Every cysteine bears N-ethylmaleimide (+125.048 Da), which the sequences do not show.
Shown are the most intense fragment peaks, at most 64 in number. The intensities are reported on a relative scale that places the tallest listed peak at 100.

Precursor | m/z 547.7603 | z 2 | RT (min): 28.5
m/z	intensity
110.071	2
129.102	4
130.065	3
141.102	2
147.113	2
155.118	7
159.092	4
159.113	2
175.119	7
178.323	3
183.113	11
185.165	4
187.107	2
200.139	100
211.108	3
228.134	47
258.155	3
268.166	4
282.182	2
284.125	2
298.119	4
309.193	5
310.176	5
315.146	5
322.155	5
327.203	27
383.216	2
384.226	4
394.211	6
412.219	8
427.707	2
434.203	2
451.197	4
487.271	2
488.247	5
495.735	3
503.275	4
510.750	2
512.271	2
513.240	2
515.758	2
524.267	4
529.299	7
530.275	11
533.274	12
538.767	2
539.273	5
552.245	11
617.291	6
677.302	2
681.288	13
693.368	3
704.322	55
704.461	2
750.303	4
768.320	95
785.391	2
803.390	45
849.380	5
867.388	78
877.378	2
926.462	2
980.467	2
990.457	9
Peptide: NLVSETEM[Oxidation]R - very high
Chemical formula: C43H75N13O18S | Monoisotopic mass: 1093.5074 Da | Precursor mass error: -1.2 ppm | Bonds covered: 8 of 8 | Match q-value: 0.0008
Peak labels:
110.071	2	?
129.102	4	?
130.065	3	?
141.102	2	?
147.113	2	?
155.118	7	?
159.092	4	?
159.113	2	int(VS-CO)
175.119	7	y1
178.323	3	?
183.113	11	?
185.165	4	?
187.107	2	int(VS)
200.139	100	a2
211.108	3	b2-NH3
228.134	47	b2
258.155	3	y2-CH4SO
268.166	4	?
282.182	2	?
284.125	2	?
298.119	4	?
309.193	5	b3-H2O
310.176	5	b3-NH3
315.146	5	?
322.155	5	y2
327.203	27	b3
383.216	2	?
384.226	4	?
394.211	6	?
412.219	8	?
427.707	2	?
434.203	2	?
451.197	4	y3
487.271	2	?
488.247	5	y4-CH4SO
495.735	3	?
503.275	4	?
510.750	2	?
512.271	2	?
513.240	2	?
515.758	2	prec-CH4SO^2
524.267	4	?
529.299	7	?
530.275	11	?
533.274	12	?
538.767	2	?
539.273	5	?
552.245	11	y4
617.291	6	y5-CH4SO
677.302	2	?
681.288	13	y5
693.368	3	?
704.322	55	y6-CH4SO
704.461	2	?
750.303	4	y6-H2O
768.320	95	y6
785.391	2	?
803.390	45	y7-CH4SO
849.380	5	y7-H2O
867.388	78	y7
877.378	2	?
926.462	2	?
980.467	2	y8
990.457	9	?

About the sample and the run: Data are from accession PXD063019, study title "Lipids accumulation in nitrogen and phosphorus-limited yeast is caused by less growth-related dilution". Species listed for the study: Yarrowia lipolytica and Rhodotorula toruloides. Sample details: strain: IFO0880; material: cells; method: label-free data-dependent acquisition, Orbitrap Fusion Lumos. Enzyme: trypsin. Fragmentation by HCD.